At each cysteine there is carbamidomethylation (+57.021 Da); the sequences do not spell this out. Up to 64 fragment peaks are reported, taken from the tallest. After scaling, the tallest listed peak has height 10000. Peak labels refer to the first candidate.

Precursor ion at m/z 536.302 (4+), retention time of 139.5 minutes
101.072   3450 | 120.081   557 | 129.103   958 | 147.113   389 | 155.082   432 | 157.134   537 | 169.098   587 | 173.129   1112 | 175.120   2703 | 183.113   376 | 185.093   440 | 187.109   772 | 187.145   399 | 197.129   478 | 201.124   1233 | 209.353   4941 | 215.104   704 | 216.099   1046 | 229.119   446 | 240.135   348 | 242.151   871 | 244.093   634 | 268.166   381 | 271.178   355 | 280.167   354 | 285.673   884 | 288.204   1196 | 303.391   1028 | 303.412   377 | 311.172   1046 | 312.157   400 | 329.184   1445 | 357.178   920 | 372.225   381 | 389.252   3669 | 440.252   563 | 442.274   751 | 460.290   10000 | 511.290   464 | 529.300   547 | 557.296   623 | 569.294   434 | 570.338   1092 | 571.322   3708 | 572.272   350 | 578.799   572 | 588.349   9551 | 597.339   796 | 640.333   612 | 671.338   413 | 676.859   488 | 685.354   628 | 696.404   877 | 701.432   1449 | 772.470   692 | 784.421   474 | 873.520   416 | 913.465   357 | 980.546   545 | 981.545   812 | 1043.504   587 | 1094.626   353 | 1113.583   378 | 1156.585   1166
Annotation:
175.120: y1+
288.204: y2+
389.252: y3+
460.290: y4+
588.349: y5+
701.432: y6+
772.470: y7+
873.520: y8+
529.300: y14+++
201.124: b2+
329.184: b3+
557.296: b5+
685.354: b6+
784.421: b7+
913.465: b8+
1156.585: b10+
578.799: b10++
271.178: y2-NH3+
372.225: y3-NH3+
570.338: y5-H2O+
571.322: y5-NH3+
285.673: y5-H2O++
183.113: b2-H2O+
311.172: b3-H2O+
312.157: b3-NH3+
676.859: b12-H2O++
173.129: a2+
216.099: SQ internal
229.119: LD internal
242.151: QL internal
244.093: DQ internal
357.178: QLD internal
101.072: imm(Q)
First choice: LSQLDQVEKDLTALQATIR
Chance of being right: 0.99
Alternative assignments: none
PTMs: none | Explained intensity: 71% | Taxon: Drosophila melanogaster | Order taken from the database: L1-S2, L4-D5, K9-D10

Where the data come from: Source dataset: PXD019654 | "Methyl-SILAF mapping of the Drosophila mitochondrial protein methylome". The sample under study is from Drosophila melanogaster. Protein cleavage by trypsin. Fragmentation: HCD.